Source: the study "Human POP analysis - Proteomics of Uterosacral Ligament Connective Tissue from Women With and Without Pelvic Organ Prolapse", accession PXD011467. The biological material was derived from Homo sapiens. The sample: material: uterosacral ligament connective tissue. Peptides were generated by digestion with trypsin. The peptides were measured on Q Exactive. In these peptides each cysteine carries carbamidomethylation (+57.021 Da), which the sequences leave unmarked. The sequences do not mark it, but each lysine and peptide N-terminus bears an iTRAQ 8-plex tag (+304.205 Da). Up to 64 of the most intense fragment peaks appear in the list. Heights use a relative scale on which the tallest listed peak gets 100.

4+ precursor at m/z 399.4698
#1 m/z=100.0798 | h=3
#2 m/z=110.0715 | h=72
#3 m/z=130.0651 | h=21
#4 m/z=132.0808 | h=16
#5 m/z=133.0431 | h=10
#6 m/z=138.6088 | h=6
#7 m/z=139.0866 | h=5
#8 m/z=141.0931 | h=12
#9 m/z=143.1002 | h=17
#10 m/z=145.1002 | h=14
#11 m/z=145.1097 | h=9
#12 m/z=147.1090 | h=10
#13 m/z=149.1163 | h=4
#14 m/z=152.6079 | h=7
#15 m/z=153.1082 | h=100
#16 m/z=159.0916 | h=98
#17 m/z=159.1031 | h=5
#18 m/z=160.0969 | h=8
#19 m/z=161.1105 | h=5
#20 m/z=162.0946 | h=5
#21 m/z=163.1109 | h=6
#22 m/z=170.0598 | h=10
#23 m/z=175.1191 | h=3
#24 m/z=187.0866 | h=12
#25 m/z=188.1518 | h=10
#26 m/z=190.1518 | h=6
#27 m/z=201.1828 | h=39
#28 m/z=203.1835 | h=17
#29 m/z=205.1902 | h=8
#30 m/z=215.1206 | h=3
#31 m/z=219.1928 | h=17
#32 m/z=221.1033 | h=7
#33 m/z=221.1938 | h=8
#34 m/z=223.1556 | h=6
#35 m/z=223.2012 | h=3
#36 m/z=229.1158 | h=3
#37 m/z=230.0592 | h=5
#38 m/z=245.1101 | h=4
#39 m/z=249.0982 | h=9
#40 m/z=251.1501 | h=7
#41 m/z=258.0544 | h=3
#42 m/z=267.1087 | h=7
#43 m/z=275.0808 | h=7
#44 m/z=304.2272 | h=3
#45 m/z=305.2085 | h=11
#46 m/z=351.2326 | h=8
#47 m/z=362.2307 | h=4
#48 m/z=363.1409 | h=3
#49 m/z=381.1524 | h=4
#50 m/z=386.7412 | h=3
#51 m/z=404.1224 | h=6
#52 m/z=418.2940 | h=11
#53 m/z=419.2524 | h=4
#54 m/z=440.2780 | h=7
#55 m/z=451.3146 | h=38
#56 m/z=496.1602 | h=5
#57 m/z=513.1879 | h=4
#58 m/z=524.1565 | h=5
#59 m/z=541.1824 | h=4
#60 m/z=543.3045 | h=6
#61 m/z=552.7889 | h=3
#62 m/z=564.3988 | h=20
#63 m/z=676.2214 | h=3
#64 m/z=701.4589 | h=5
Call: WCNEHLK (prob. 0.95)
PTMs: only the fixed ones
Formula: C57[13C]14H111N19[15N]2O18S
Monoisotopic mass: 1593.8547 Da
Mass error: -2.9 ppm
Cleavages seen: 4 of 6
Neutral mass: 1593.850 Da
Marked peaks:
#1 m/z=100.0798 | h=3 | ion=?
#2 m/z=110.0715 | h=72 | ion=imm H
#3 m/z=130.0651 | h=21 | ion=?
#4 m/z=132.0808 | h=16 | ion=?
#5 m/z=133.0431 | h=10 | ion=imm C(cam)
#6 m/z=138.6088 | h=6 | ion=?
#7 m/z=139.0866 | h=5 | ion=?
#8 m/z=141.0931 | h=12 | ion=?
#9 m/z=143.1002 | h=17 | ion=?
#10 m/z=145.1002 | h=14 | ion=?
#11 m/z=145.1097 | h=9 | ion=?
#12 m/z=147.1090 | h=10 | ion=?
#13 m/z=149.1163 | h=4 | ion=?
#14 m/z=152.6079 | h=7 | ion=?
#15 m/z=153.1082 | h=100 | ion=?
#16 m/z=159.0916 | h=98 | ion=imm W
#17 m/z=159.1031 | h=5 | ion=?
#18 m/z=160.0969 | h=8 | ion=imm W isotope
#19 m/z=161.1105 | h=5 | ion=?
#20 m/z=162.0946 | h=5 | ion=?
#21 m/z=163.1109 | h=6 | ion=?
#22 m/z=170.0598 | h=10 | ion=?
#23 m/z=175.1191 | h=3 | ion=?
#24 m/z=187.0866 | h=12 | ion=?
#25 m/z=188.1518 | h=10 | ion=?
#26 m/z=190.1518 | h=6 | ion=?
#27 m/z=201.1828 | h=39 | ion=?
#28 m/z=203.1835 | h=17 | ion=?
#29 m/z=205.1902 | h=8 | ion=?
#30 m/z=215.1206 | h=3 | ion=?
#31 m/z=219.1928 | h=17 | ion=?
#32 m/z=221.1033 | h=7 | ion=?
#33 m/z=221.1938 | h=8 | ion=?
#34 m/z=223.1556 | h=6 | ion=?
#35 m/z=223.2012 | h=3 | ion=?
#36 m/z=229.1158 | h=3 | ion=?
#37 m/z=230.0592 | h=5 | ion=?
#38 m/z=245.1101 | h=4 | ion=?
#39 m/z=249.0982 | h=9 | ion=?
#40 m/z=251.1501 | h=7 | ion=?
#41 m/z=258.0544 | h=3 | ion=?
#42 m/z=267.1087 | h=7 | ion=?
#43 m/z=275.0808 | h=7 | ion=?
#44 m/z=304.2272 | h=3 | ion=?
#45 m/z=305.2085 | h=11 | ion=tag ion
#46 m/z=351.2326 | h=8 | ion=y3(2+)
#47 m/z=362.2307 | h=4 | ion=?
#48 m/z=363.1409 | h=3 | ion=int. NEH-H2O
#49 m/z=381.1524 | h=4 | ion=int. NEH
#50 m/z=386.7412 | h=3 | ion=?
#51 m/z=404.1224 | h=6 | ion=int. CNE
#52 m/z=418.2940 | h=11 | ion=?
#53 m/z=419.2524 | h=4 | ion=?
#54 m/z=440.2780 | h=7 | ion=?
#55 m/z=451.3146 | h=38 | ion=y1
#56 m/z=496.1602 | h=5 | ion=?
#57 m/z=513.1879 | h=4 | ion=?
#58 m/z=524.1565 | h=5 | ion=?
#59 m/z=541.1824 | h=4 | ion=int. CNEH
#60 m/z=543.3045 | h=6 | ion=?
#61 m/z=552.7889 | h=3 | ion=y6(2+)
#62 m/z=564.3988 | h=20 | ion=y2
#63 m/z=676.2214 | h=3 | ion=?
#64 m/z=701.4589 | h=5 | ion=y3